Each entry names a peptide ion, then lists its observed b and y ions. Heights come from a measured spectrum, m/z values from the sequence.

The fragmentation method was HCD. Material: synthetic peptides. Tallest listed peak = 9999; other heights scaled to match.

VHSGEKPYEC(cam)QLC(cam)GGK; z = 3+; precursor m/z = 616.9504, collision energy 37
[147.11,1300] <y1>
[204.13,1300] <y2>
[237.13,9999] <b2>
[261.16,3300] <y3>
[324.17,1000] <b3>
[368.19,200] <b7++>
[421.19,4799] <y4>
[476.20,100] <y8++>
[510.23,400] <b5>
[514.25,200] <b9++>
[534.27,2600] <y5>
[594.26,100] <b10++>
[606.26,1400] <y10++>
[638.33,200] <b6>
[662.33,1300] <y6>
[670.31,1000] <y11++>
[763.34,700] <y13++>
[806.86,1800] <y14++>
[822.36,3100] <y7>
[823.36,1000] <b14++>
[951.40,2800] <y8>
[1114.47,1200] <y9>
[1211.52,6601] <y10>

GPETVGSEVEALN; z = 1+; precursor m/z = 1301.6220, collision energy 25
[133.06,100] <y1>
[246.14,100] <y2>
[284.12,600] <b3>
[317.18,200] <y3>
[385.17,400] <b4>
[446.22,400] <y4>
[484.24,1100] <b5>
[541.26,700] <b6>
[545.29,400] <y5>
[628.29,700] <b7>
[674.34,400] <y6>
[757.34,3100] <b8>
[761.37,500] <y7>
[818.39,1999] <y8>
[856.40,4699] <b9>
[917.46,800] <y9>
[985.45,4899] <b10>
[1018.51,600] <y10>
[1056.48,7201] <b11>
[1169.57,9999] <b12>

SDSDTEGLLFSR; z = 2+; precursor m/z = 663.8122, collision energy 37
[175.12,2300] <y1>
[203.07,6601] <b2>
[262.15,2500] <y2>
[290.10,1000] <b3>
[405.13,600] <b4>
[409.22,3798] <y3>
[506.17,300] <b5>
[522.30,4499] <y4>
[635.39,1600] <y5>
[692.41,9999] <y6>
[821.45,4699] <y7>
[922.50,4299] <y8>
[1037.53,1899] <y9>
[1124.56,1999] <y10>
[1239.59,200] <y11>

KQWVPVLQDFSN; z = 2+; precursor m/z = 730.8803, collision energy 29
[133.06,2400] <y1>
[220.09,5097] <y2>
[257.16,700] <b2>
[367.16,900] <y3>
[426.26,300] <b7++>
[443.24,1100] <b3>
[482.19,600] <y4>
[490.29,200] <b8++>
[542.31,9999] <b4>
[547.80,600] <b9++>
[610.25,1100] <y5>
[621.34,200] <b10++>
[639.36,400] <b5>
[664.85,400] <b11++>
[723.33,1100] <y6>
[738.43,2800] <b6>
[822.40,100] <y7>
[851.51,2099] <b7>
[919.45,5297] <y8>
[979.57,1200] <b8>
[1018.52,200] <y9>
[1094.60,1899] <b9>
[1241.67,1100] <b10>
[1328.70,300] <b11>